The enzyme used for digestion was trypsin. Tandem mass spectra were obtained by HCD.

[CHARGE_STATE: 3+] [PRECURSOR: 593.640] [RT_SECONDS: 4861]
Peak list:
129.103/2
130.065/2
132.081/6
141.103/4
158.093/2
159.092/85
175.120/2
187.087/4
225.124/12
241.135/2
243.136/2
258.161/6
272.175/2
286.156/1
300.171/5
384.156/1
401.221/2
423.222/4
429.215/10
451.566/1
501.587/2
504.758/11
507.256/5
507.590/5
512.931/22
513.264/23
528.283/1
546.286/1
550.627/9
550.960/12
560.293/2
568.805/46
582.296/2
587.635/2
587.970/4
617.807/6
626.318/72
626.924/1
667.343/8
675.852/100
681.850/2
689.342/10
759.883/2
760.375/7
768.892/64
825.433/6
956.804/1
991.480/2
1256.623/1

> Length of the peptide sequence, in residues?
Length: 14 residues.

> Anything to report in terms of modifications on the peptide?
Yes, the peptide bears acetylation on the N-terminus and carbamidomethylation on C10.

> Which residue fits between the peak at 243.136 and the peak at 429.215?
Here the gap is 186.079, a match for tryptophan (W) with its residue mass of 186.079.

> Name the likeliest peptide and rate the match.
[Acetyl]-SLWVDKYRPC[Carbamidomethyl]SLGR [high, 99%]

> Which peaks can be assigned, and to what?
158.093  y1-NH3
159.092  immonium W
175.120  y1
225.124  b2-H2O
243.136  b2
258.161  int WV-CO
272.175  int LW-CO
286.156  int WV
300.171  int LW
401.221  a3
423.222  y7(2+)
429.215  b3
504.758  y8(2+)
512.931  y12(3+)
513.264  y12(3+) 13C
528.283  b4
550.627  y13(3+)
550.960  y13(3+) 13C
560.293  y9-NH3(2+)
568.805  y9(2+)
587.635  prec-H2O(3+)
587.970  prec-NH3(3+)
617.807  y10-NH3(2+)
626.318  y10(2+)
667.343  y11-NH3(2+)
675.852  y11(2+)
689.342  y6
759.883  y12-H2O(2+)
760.375  y12-NH3(2+)
768.892  y12(2+)
825.433  y13(2+)
991.480  y8-NH3